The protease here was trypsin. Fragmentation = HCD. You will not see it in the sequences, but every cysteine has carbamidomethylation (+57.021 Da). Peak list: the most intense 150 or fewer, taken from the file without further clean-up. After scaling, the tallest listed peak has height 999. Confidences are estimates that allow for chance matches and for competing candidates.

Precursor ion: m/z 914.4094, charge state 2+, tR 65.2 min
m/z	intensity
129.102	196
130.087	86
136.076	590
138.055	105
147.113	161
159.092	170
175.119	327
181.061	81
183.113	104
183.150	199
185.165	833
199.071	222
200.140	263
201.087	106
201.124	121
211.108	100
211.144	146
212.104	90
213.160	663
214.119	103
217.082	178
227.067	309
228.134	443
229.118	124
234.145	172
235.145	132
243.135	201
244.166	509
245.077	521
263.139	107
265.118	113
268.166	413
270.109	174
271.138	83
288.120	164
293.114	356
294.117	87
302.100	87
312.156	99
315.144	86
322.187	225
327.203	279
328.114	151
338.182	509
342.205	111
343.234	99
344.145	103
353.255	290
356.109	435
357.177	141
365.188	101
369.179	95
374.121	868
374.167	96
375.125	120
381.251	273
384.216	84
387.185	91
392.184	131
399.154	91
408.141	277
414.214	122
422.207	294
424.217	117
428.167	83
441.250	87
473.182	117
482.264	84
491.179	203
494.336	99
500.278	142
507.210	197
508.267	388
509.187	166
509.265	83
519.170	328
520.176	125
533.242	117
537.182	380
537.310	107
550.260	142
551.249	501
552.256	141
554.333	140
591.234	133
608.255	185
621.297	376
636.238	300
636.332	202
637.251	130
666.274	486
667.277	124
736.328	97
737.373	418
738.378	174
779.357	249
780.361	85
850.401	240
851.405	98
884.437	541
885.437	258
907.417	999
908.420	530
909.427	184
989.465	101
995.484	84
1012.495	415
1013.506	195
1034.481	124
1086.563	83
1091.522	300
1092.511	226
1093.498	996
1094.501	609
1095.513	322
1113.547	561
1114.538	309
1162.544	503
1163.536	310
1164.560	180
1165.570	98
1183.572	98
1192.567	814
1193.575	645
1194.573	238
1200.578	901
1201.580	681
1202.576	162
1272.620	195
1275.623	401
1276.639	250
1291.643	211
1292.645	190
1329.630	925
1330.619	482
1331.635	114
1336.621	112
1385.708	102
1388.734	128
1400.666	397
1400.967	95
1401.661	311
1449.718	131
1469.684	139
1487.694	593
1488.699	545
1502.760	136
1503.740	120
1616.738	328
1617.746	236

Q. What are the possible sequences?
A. EDEYVVWGAIDEGMSK
Certainty: 0.99

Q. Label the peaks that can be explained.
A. y1-18 = 129.102 | y1-17 = 130.087 | Y immonium = 136.076 | y1 = 147.113 | W immonium = 159.092 | a2 = 217.082 | b2-18 = 227.067 | y2 = 234.145 | b2 = 245.077 | DEG internal = 302.100 | WGA internal = 315.144 | b3-18 = 356.109 | GAID internal = 357.177 | y3 = 365.188 | b3 = 374.121 | b3 isotope = 375.125 | EYV internal = 392.184 | DEY internal = 408.141 | VWGA internal = 414.214 | y4 = 422.207 | DEYV internal = 507.210 | a4 = 509.187 | b4-18 = 519.170 | b4-18 isotope = 520.176 | y5-18 = 533.242 | b4 = 537.182 | y5 = 551.249 | y5 isotope = 552.256 | y6 = 666.274 | y6 isotope = 667.277 | y7 = 779.357 | y7 isotope = 780.361 | y8 = 850.401 | y8 isotope = 851.405 | y9 = 907.417 | y9 isotope = 908.420 | y9 2nd isotope = 909.427 | y10 = 1093.498 | y10 isotope = 1094.501 | y10 2nd isotope = 1095.513 | b10 = 1162.544 | y11 = 1192.567 | y11 isotope = 1193.575 | y11 2nd isotope = 1194.573 | y12 = 1291.643 | y12 isotope = 1292.645
Another precursor seems to contribute: NLVNLIAGGQIDAPDYR (2+), giving y1 = 175.119 | b2 = 228.134 | b3 = 327.203 | y2 = 338.182 | y4 = 550.260 | b5 = 554.333 | y5 = 621.297 | y6 = 736.328 | y14 = 1502.760